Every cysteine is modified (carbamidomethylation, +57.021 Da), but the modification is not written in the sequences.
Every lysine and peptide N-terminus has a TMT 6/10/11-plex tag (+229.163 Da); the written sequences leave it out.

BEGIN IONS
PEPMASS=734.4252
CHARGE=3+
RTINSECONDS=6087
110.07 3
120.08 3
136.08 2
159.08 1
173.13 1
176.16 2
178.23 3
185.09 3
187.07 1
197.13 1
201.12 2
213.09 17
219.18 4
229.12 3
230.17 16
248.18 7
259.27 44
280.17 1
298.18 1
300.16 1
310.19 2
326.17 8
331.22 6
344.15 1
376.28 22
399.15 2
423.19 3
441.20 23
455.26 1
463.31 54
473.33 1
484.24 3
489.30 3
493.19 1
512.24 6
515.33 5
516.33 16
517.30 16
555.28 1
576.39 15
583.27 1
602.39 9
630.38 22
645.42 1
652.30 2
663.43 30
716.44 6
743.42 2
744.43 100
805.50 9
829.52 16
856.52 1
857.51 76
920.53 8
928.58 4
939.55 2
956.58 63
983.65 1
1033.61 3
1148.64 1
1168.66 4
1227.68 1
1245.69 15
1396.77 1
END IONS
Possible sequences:
* TWINIVPDLDAASISK (very strong, 99%)
Modifications: only the fixed ones
Error: +1.3 ppm
Protein match: Putative lipoprotein YerB (yerB, O34968)
Organism: Bacillus subtilis
Observed mass: 2200.254 Da
What each peak is: {"376.28": "y1", "463.31": "y2", "576.39": "y3", "663.43": "y4", "805.50": "y6", "920.53": "y7", "1033.61": "y8", "1148.64": "y9", "1245.69": "y10", "331.22": "b1", "517.30": "b2", "630.38": "b3", "744.43": "b4", "857.51": "b5", "956.58": "b6", "1168.66": "b8", "1396.77": "b10", "645.42": "y4-H2O", "1227.68": "y10-H2O", "939.55": "b6-NH3", "489.30": "a2", "602.39": "a3", "829.52": "a5", "928.58": "a6", "159.08": "int AS", "173.13": "int SI-CO", "185.09": "int PD-CO", "187.07": "int DA", "197.13": "int VP", "201.12": "int SI", "213.09": "int PD", "229.12": "int DL", "300.16": "int LDA", "326.17": "int PDL", "344.15": "int DLD", "441.20": "int PDLD", "512.24": "int PDLDA", "583.27": "int PDLDAA", "230.17": "cleaved tag"}

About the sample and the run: Organism of origin: Bacillus subtilis PY79. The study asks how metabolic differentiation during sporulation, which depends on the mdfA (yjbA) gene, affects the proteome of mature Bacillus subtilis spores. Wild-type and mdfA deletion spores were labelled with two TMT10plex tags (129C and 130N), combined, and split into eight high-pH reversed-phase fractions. Conditions of this sample: strain: PY79; material: mature spores; extract: high pH reversed-phase peptide fraction; fraction: 6. Enzyme used for proteolysis: trypsin. The mass spectrometer used for acquisition was Orbitrap Fusion.